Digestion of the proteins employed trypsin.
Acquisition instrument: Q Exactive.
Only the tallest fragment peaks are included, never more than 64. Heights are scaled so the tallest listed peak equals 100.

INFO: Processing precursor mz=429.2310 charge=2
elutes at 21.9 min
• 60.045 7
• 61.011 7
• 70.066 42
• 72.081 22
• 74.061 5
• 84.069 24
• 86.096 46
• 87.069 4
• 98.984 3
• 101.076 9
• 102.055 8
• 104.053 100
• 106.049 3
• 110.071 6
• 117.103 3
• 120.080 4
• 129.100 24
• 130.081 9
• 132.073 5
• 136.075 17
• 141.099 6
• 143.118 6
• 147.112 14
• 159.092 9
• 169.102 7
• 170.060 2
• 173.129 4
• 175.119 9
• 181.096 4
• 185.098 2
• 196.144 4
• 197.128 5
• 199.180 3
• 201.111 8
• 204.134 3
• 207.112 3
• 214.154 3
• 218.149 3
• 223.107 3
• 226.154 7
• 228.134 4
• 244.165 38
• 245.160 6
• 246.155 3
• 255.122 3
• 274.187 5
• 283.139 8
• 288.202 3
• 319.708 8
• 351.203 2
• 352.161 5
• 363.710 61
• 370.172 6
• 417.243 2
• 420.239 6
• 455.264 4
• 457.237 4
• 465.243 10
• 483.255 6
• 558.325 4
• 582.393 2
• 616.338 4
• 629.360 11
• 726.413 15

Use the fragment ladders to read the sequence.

The precursor, m/z 429.2310 with charge state 2+, has neutral mass 856.447 Da.

Take water plus a proton (19.018) as the start and read the y series from the C-terminus:
y1 147.112: +128.094 = K
y2 244.165: +97.053 = P
y ion 558.325: +314.160 = maybe K + W; order not shown
y ion 629.360: +71.035 = A
y ion 726.413: +97.053 = P
Step from the final y ion to the whole peptide (MH+): 131.04 = M

That gives MPA[314.160 Da]PK; these steps do not settle the rest.

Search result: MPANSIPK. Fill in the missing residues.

NSI accounts for the 314.160 gap (calc. 314.159).
Whole peptide: calculated 856.448 Da, measured 856.447.

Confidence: 99%
Ions assigned:
y1 147.112
y2 244.165
y5 558.325
y6 629.360
y7 726.413
y7^2+ 363.710
y1-H2O 129.100
y2-H2O 226.154
PAN internal 283.139
PANS internal 370.172
PANSI internal 483.255
Imm-S 60.045
Imm-P 70.066
Imm-L/I 86.096
Imm-M 104.053